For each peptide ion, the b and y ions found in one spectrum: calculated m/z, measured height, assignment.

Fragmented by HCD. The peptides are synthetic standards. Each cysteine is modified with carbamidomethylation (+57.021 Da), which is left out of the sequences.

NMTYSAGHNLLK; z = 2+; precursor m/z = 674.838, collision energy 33
BEGIN PEAKS
[147.113, 262] (y1)
[246.091, 905] (b2)
[260.197, 151] (y2)
[347.138, 364] (b3)
[373.281, 57] (y3)
[376.724, 12] (y7++)
[420.240, 93] (y8++)
[487.324, 230] (y4)
[501.772, 113] (y9++)
[552.296, 222] (y10++)
[617.816, 84] (y11++)
[624.383, 138] (y5)
[681.404, 431] (y6)
[752.441, 384] (y7)
[839.473, 999] (y8)
[862.351, 36] (b8)
[976.394, 60] (b9)
[1002.537, 810] (y9)
[1089.478, 80] (b10)
[1103.584, 869] (y10)
END PEAKS

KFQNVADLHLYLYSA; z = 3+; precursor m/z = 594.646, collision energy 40
BEGIN PEAKS
[177.087, 546] (y2)
[276.171, 28] (b2)
[402.206, 24] (b7++)
[404.229, 61] (b3)
[518.272, 39] (b4)
[527.277, 999] (b9++)
[583.819, 386] (b10++)
[617.341, 38] (b5)
[665.351, 108] (b11++)
[688.378, 43] (b6)
[803.405, 156] (b7)
[916.489, 457] (b8)
[1053.548, 61] (b9)
END PEAKS

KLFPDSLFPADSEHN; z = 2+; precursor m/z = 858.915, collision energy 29
BEGIN PEAKS
[133.061, 13] (y1)
[242.186, 117] (b2)
[270.120, 455] (y2)
[389.255, 710] (b3)
[399.162, 49] (y3)
[486.194, 256] (y4)
[486.307, 17] (b4)
[601.221, 92] (y5)
[601.334, 138] (b5)
[659.838, 18] (b12++)
[664.791, 166] (y12++)
[672.258, 66] (y6)
[688.366, 46] (b6)
[738.326, 509] (y13++)
[769.311, 999] (y7)
[792.888, 310] (b14++)
[801.451, 196] (b7)
[916.380, 360] (y8)
[948.519, 367] (b8)
[1029.464, 74] (y9)
[1045.572, 10] (b9)
[1116.496, 154] (y10)
[1231.636, 107] (b11)
[1318.668, 23] (b12)
[1328.575, 555] (y12)
[1447.710, 74] (b13)
[1475.644, 43] (y13)
END PEAKS

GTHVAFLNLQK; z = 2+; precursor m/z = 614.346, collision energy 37
BEGIN PEAKS
[147.113, 377] (y1)
[275.171, 216] (y2)
[296.135, 999] (b3)
[388.255, 183] (y3)
[395.204, 269] (b4)
[466.241, 217] (b5)
[502.298, 160] (y4)
[535.311, 100] (y9++)
[613.309, 229] (b6)
[615.382, 104] (y5)
[726.393, 168] (b7)
[762.451, 136] (y6)
[833.488, 459] (y7)
[840.436, 200] (b8)
[932.556, 282] (y8)
END PEAKS

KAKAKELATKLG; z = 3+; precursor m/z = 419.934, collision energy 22
BEGIN PEAKS
[189.123, 190] (y2)
[200.139, 43] (b2)
[264.187, 123] (b5++)
[301.697, 82] (y6++)
[317.218, 73] (y3)
[328.234, 57] (b3)
[328.708, 314] (b6++)
[385.250, 341] (b7++)
[399.271, 44] (b4)
[418.266, 221] (y4)
[420.769, 257] (b8++)
[471.293, 131] (b9++)
[489.303, 480] (y5)
[527.366, 201] (b5)
[529.832, 235] (y10++)
[535.340, 483] (b10++)
[565.351, 999] (y11++)
[602.387, 279] (y6)
[731.430, 108] (y7)
END PEAKS

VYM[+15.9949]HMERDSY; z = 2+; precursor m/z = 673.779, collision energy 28
BEGIN PEAKS
[182.081, 103] (y1)
[263.139, 319] (b2)
[269.113, 53] (y2)
[410.174, 169] (b3)
[469.195, 418] (y7++)
[482.212, 66] (b7++)
[539.726, 228] (b8++)
[540.241, 209] (y4)
[542.713, 918] (y8++)
[547.233, 125] (b4)
[583.242, 441] (b9++)
[624.245, 749] (y9++)
[669.284, 379] (y5)
[678.274, 108] (b5)
[800.324, 668] (y6)
[807.316, 62] (b6)
[937.383, 999] (y7)
[1084.419, 372] (y8)
[1247.482, 45] (y9)
END PEAKS

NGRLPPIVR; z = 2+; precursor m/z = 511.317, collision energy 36
BEGIN PEAKS
[175.119, 999] (y1)
[269.658, 162] (b5++)
[291.192, 129] (y5++)
[318.185, 276] (b6++)
[328.173, 286] (b3)
[441.257, 98] (b4)
[484.324, 127] (y4)
[581.377, 800] (y5)
[694.461, 333] (y6)
[748.446, 419] (b7)
[847.515, 276] (b8)
END PEAKS

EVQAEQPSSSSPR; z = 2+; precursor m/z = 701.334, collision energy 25
BEGIN PEAKS
[175.119, 4] (y1)
[229.118, 44] (b2)
[272.172, 57] (y2)
[310.654, 2] (y6++)
[357.177, 148] (b3)
[359.180, 11] (y7++)
[359.204, 49] (y3)
[423.209, 10] (y8++)
[428.214, 89] (b4)
[446.236, 37] (y4)
[487.731, 3] (y9++)
[523.249, 5] (y10++)
[533.268, 38] (y5)
[557.257, 129] (b5)
[587.278, 230] (y11++)
[620.300, 33] (y6)
[636.813, 10] (y12++)
[685.315, 133] (b6)
[717.353, 999] (y7)
[782.368, 4] (b7)
[845.411, 341] (y8)
[869.400, 4] (b8)
[956.432, 16] (b9)
[974.454, 217] (y9)
[1043.464, 6] (b10)
[1045.491, 241] (y10)
[1130.496, 5] (b11)
[1173.549, 62] (y11)
END PEAKS

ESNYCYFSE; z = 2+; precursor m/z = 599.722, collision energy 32
BEGIN PEAKS
[148.060, 307] (y1)
[217.082, 999] (b2)
[235.092, 193] (y2)
[331.125, 132] (b3)
[382.161, 113] (y3)
[494.188, 85] (b4)
[705.255, 109] (y5)
[868.318, 68] (y6)
END PEAKS

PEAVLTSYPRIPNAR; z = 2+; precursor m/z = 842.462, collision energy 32
BEGIN PEAKS
[175.119, 457] (y1)
[227.103, 488] (b2)
[246.156, 65] (y2)
[298.140, 999] (b3)
[360.199, 16] (y3)
[397.208, 545] (b4)
[412.248, 58] (y7++)
[457.252, 341] (y4)
[493.780, 59] (y8++)
[510.292, 156] (b5)
[537.296, 66] (y9++)
[570.336, 133] (y5)
[587.820, 72] (y10++)
[611.340, 80] (b6)
[644.362, 82] (y11++)
[693.896, 62] (y12++)
[698.372, 43] (b7)
[729.415, 849] (y13++)
[755.407, 17] (b14++)
[793.936, 86] (y14++)
[823.490, 114] (y7)
[861.435, 31] (b8)
[1073.585, 79] (y9)
[1114.589, 147] (b10)
[1174.633, 73] (y10)
[1227.673, 109] (b11)
[1287.717, 54] (y11)
[1438.769, 30] (b13)
[1509.806, 102] (b14)
END PEAKS

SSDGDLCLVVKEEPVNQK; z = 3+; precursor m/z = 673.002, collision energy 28
BEGIN PEAKS
[147.113, 57] (y1)
[175.071, 638] (b2)
[195.111, 3] (y3++)
[275.171, 55] (y2)
[290.098, 99] (b3)
[293.171, 34] (y5++)
[347.120, 33] (b4)
[389.214, 132] (y3)
[462.147, 66] (b5)
[486.261, 162] (y8++)
[488.283, 21] (y4)
[535.796, 83] (y9++)
[575.231, 20] (b6)
[585.330, 472] (y10++)
[585.336, 472] (y5)
[641.872, 113] (y11++)
[652.314, 9] (b12++)
[714.378, 94] (y6)
[716.835, 4] (b13++)
[721.887, 353] (y12++)
[735.261, 10] (b7)
[778.429, 363] (y13++)
[835.943, 173] (y14++)
[843.421, 152] (y7)
[848.345, 12] (b8)
[864.453, 634] (y15++)
[921.967, 999] (y16++)
[965.483, 110] (y17++)
[971.516, 164] (y8)
[1046.482, 12] (b10)
[1070.584, 148] (y9)
[1169.652, 74] (y10)
[1282.737, 31] (y11)
[1442.767, 12] (y12)
END PEAKS

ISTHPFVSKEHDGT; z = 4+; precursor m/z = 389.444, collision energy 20
BEGIN PEAKS
[120.066, 21] (y1)
[177.087, 10] (y2)
[201.123, 16] (b2)
[220.119, 7] (b4++)
[343.659, 3] (y6++)
[372.849, 109] (y10+++)
[387.175, 12] (y7++)
[418.535, 111] (y11+++)
[429.173, 5] (y4)
[436.709, 11] (y8++)
[439.230, 16] (b4)
[452.218, 93] (y12+++)
[460.230, 13] (b12+++)
[479.237, 10] (b13+++)
[481.228, 999] (y13+++)
[510.243, 18] (y9++)
[558.215, 12] (y5)
[558.770, 172] (y10++)
[627.299, 82] (y11++)
[677.823, 3] (y12++)
[686.310, 9] (y6)
[773.342, 22] (y7)
[872.411, 11] (y8)
[1019.479, 4] (y9)
[1116.532, 4] (y10)
END PEAKS

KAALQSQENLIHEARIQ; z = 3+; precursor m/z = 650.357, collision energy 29
BEGIN PEAKS
[147.076, 999] (y1)
[200.139, 145] (b2)
[260.160, 56] (y2)
[377.204, 394] (y6++)
[433.746, 63] (y7++)
[485.751, 80] (b9++)
[487.299, 197] (y4)
[512.319, 70] (b5)
[542.293, 135] (b10++)
[547.309, 131] (y9++)
[616.341, 336] (y5)
[667.365, 155] (b12++)
[719.376, 172] (y12++)
[753.400, 821] (y6)
[783.405, 199] (y13++)
[839.947, 105] (y14++)
[856.452, 102] (b8)
[866.484, 198] (y7)
[875.466, 187] (y15++)
[910.984, 202] (y16++)
[970.495, 173] (b9)
[1083.579, 155] (b10)
[1196.663, 97] (b11)
END PEAKS